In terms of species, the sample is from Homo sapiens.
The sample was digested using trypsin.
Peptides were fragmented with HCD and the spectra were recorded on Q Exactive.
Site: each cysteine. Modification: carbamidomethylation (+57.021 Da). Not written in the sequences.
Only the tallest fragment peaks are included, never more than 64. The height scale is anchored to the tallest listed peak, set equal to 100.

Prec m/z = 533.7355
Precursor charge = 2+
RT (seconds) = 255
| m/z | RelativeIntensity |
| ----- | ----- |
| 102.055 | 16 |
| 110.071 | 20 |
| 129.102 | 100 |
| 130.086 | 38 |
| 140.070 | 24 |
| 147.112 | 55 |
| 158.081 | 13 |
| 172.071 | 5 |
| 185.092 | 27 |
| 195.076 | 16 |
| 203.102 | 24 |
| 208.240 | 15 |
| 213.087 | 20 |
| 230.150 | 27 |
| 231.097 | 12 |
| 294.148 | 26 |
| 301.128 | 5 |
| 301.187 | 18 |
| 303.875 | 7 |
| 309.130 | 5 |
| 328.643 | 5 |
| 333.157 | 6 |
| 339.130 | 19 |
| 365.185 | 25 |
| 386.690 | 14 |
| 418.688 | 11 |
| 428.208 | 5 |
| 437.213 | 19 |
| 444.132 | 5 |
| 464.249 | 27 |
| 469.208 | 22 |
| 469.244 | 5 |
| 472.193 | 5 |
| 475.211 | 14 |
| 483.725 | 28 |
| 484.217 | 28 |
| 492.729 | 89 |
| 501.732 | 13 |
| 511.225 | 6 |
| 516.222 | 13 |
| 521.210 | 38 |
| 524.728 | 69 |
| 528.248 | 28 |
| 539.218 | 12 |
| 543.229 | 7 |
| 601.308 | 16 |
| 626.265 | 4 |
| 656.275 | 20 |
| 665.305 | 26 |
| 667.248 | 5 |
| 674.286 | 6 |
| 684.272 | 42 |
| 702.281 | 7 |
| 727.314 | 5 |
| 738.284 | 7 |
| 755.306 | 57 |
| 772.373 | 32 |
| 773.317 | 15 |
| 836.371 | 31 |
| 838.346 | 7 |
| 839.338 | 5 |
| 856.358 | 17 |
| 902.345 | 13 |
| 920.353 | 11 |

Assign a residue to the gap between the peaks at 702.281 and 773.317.
A residue mass of 71.037, that of alanine (A), matches the observed gap of 71.036.

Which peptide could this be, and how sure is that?
ETGNHYAM[Oxidation]K
Est. probability: 99%

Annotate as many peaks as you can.
147.112,y(1)
294.148,y(2)
365.185,y(3)
528.248,y(4)
665.305,y(5)
333.157,y(5)²⁺
836.371,y(7)
418.688,y(7)²⁺
469.208,y(8)²⁺
231.097,b(2)
539.218,b(5)
702.281,b(6)
773.317,b(7)
920.353,b(8)
129.102,y(1)-H2O
130.086,y(1)-NH3
230.150,y(2)-CH4SO
301.187,y(3)-CH4SO
464.249,y(4)-CH4SO
511.225,y(4)-NH3
601.308,y(5)-CH4SO
772.373,y(7)-CH4SO
386.690,y(7)-CH4SO²⁺
437.213,y(8)-CH4SO²⁺
213.087,b(2)-H2O
521.210,b(5)-H2O
684.272,b(6)-H2O
755.306,b(7)-H2O
856.358,b(8)-CH4SO
902.345,b(8)-H2O
102.055,a(1)
203.102,a(2)
674.286,a(6)
501.732,prec-CH4SO²⁺
524.728,prec-H2O²⁺
172.071,int GN
301.128,int HY
309.130,int GNH
472.193,int GNHY
110.071,Imm-H

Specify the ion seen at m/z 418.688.
The annotation at m/z 418.688 is y(7)²⁺, which stands for the last 7 residues (GNHYAMK), charge 2+.

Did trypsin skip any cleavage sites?
None.

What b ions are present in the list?
b2, b5, b6, b7 and b8.

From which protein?
cAMP-dependent protein kinase catalytic subunit alpha (PRKACA, P17612), residues 65 to 73.